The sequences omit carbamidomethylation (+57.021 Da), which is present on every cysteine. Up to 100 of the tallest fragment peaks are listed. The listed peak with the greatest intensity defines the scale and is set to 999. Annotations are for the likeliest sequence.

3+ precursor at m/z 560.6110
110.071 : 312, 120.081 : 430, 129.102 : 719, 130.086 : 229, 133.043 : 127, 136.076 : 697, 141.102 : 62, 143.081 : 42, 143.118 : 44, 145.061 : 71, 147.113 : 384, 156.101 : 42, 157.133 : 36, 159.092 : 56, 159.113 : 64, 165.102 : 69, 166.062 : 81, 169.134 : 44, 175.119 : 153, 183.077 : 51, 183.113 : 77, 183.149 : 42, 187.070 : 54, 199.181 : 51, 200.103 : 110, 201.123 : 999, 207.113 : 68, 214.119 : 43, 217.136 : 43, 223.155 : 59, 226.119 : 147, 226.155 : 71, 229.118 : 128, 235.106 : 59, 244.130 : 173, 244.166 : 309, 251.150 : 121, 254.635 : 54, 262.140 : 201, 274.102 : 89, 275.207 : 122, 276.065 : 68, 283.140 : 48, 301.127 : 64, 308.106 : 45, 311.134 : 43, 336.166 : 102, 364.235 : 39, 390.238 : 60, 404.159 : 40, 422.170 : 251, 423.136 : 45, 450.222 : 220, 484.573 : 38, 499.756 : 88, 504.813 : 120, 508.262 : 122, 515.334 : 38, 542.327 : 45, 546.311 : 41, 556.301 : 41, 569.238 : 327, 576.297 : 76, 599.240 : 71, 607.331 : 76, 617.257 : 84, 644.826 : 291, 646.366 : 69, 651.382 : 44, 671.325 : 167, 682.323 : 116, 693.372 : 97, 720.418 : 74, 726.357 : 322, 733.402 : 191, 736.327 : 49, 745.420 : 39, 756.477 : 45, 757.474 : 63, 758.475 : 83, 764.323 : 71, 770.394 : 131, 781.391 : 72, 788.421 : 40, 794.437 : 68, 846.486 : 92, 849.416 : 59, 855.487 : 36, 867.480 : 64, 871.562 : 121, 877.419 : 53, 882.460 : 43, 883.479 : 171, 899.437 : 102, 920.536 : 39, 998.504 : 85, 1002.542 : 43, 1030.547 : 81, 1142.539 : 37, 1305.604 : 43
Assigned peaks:
147.113,y1
262.140,y2
422.170,y3
569.238,y4
682.323,y5
781.391,y6
576.297,y9²⁺
644.826,y10²⁺
726.357,y11²⁺
484.573,y11³⁺
229.118,b2
899.437,b7
450.222,b7²⁺
998.504,b8
499.756,b8²⁺
556.301,b9²⁺
129.102,y1-H2O
130.086,y1-NH3
244.130,y2-H2O
404.159,y3-H2O
201.123,a2
276.065,int CD
301.127,int YH
308.106,int FC
423.136,int FCD
508.262,int HRVD
110.071,imm H
120.081,imm F
133.043,imm C(cam)
136.076,imm Y
Putative peptide: DLYHRVDVIFCDK, probability 99%
Mods: only the fixed ones; Error: -1.5 ppm; Intensity explained: 57%; Bond coverage: 9 of 12; From protein: Ubiquitin carboxyl-terminal hydrolase 7 (Usp7, Q6A4J8); Protein's organism: Mus musculus; Order taken from the database: D1-L2, R5-D7

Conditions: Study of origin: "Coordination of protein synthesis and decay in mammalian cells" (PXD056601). The sample was sourced from Mus musculus. Protease: trypsin. Spectra were recorded on Orbitrap Exploris 480 using HCD fragmentation.